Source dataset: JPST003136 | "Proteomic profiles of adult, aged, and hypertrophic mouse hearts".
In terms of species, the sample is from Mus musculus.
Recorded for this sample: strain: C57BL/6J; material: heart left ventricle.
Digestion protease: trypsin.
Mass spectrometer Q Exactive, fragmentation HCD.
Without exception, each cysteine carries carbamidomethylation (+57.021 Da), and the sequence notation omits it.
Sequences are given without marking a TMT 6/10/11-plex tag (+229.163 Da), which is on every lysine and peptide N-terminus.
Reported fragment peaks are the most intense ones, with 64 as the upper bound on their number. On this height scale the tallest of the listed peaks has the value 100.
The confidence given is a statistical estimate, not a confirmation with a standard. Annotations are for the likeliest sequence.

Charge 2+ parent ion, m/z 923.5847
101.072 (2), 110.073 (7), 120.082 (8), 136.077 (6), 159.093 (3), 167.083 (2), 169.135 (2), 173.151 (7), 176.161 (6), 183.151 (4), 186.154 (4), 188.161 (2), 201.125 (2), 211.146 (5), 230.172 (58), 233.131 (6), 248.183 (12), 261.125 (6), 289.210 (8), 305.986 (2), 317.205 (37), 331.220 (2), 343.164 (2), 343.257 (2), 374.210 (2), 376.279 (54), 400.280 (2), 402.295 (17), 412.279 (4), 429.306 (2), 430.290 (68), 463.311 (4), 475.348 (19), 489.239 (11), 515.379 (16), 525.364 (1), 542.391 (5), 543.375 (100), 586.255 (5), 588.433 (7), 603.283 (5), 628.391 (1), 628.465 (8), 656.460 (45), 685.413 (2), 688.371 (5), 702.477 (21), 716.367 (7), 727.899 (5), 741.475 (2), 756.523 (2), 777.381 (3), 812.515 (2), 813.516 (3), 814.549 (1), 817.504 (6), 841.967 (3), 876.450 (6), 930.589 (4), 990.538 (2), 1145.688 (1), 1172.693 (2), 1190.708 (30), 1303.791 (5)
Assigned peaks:
376.279: y1
475.348: y2
588.433: y3
702.477: y4
817.504: y5
930.589: y6
1190.708: y8
1303.791: y9
317.205: b1
430.290: b2
543.375: b3
656.460: b4
1172.693: y8-18
412.279: b2-18
525.364: b3-18
289.210: a1
402.295: a2
515.379: a3
628.465: a4
183.151: internal-IP-28
211.146: internal-IP
233.131: internal-PY-28
261.125: internal-PY
343.164: internal-LDN
374.210: internal-IPY
489.239: internal-PYLD
603.283: internal-PYLDN
716.367: internal-PYLDNL
136.077: immonium Y
230.172: whole tag
Possible peptides:
* SLLIPYLDNLVK (very likely)
PTMs: only the fixed ones
Elemental formula: C82[13C]8H150N16[15N]2O22
Precursor error: +9.1 ppm
Taxon: Mus musculus
Precursor neutral mass: 1845.155 Da
Residues the ladder does not order: P5-Y6